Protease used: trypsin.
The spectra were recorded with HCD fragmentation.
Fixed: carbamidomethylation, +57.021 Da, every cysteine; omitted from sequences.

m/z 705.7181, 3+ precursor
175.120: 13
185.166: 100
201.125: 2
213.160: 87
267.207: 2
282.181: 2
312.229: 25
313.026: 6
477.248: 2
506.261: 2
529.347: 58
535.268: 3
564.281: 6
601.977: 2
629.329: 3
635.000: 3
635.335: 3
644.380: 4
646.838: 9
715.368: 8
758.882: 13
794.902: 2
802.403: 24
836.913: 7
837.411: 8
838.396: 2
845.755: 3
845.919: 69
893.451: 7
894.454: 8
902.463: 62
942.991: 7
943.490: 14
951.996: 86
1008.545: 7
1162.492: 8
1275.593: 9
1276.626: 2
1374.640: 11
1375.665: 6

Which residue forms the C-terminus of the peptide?
Arginine [R].

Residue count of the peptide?
Residues: 18.

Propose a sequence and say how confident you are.
VIVLSSSHSYQRNDLQLR
Estimated probability: 99%

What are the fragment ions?
175.12 (y(1)), 185.17 (a(2)), 201.13 (LS internal), 213.16 (b(2)), 312.23 (b(3)), 529.35 (y(4)), 535.27 (SYQR internal), 601.98 (y(15) 3+), 635.00 (y(16) 3+), 635.34 (y(16) 3+ isotope), 644.38 (y(5)), 646.84 (y(10) 2+), 715.37 (y(11) 2+), 758.88 (y(12) 2+), 802.40 (y(13) 2+), 836.91 (y(14)-H2O 2+), 837.41 (y(14)-NH3 2+), 845.92 (y(14) 2+), 893.45 (y(15)-H2O 2+), 902.46 (y(15) 2+), 942.99 (y(16)-H2O 2+), 943.49 (y(16)-NH3 2+), 952.00 (y(16) 2+), 1008.55 (y(17) 2+)